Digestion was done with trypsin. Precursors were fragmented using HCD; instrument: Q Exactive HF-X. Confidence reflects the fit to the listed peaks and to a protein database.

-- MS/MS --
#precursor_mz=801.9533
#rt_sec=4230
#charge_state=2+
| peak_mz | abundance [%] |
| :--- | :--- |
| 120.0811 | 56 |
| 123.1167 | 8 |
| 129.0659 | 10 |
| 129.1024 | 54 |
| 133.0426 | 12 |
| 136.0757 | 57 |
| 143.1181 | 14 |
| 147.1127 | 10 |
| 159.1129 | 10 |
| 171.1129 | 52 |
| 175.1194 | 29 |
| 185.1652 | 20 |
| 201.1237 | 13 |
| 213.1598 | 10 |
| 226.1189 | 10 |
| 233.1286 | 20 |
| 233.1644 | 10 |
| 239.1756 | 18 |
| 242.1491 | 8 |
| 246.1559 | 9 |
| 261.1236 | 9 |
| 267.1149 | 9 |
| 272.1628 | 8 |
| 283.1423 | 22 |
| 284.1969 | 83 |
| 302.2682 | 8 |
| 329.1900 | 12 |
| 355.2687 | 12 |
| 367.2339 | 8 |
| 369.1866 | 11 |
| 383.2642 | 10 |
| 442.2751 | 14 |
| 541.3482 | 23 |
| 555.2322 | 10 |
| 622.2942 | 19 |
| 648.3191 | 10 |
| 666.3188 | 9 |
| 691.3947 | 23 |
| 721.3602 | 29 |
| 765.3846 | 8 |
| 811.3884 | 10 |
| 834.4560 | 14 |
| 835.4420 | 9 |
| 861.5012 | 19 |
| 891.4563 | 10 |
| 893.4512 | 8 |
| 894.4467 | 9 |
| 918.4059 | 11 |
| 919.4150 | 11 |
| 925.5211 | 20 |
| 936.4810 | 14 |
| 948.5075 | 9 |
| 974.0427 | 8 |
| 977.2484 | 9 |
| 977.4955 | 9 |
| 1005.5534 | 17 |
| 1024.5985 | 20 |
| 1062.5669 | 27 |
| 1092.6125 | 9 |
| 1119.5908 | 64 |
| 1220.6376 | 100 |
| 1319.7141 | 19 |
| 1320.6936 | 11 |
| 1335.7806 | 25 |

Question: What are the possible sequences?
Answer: VALVTGGGSGIGFQIAR (secure)

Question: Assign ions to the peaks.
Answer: 120.0811 is immonium F; 143.1181 is a2; 171.1129 is b2; 175.1194 is y1; 185.1652 is int LV-CO; 201.1237 is int VT; 213.1598 is int LV; 242.1491 is int QI; 246.1559 is y2; 284.1969 is b3; 355.2687 is a4; 383.2642 is b4; 691.3947 is y6; 861.5012 is y8; 1005.5534 is y10; 1062.5669 is y11; 1119.5908 is y12; 1220.6376 is y13; 1319.7141 is y14

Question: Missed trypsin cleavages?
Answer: There are none.

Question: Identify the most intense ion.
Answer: The peak at m/z 1220.6376 comes from y13, that is, the last 13 residues (TGGGSGIGFQIAR), charge 1+.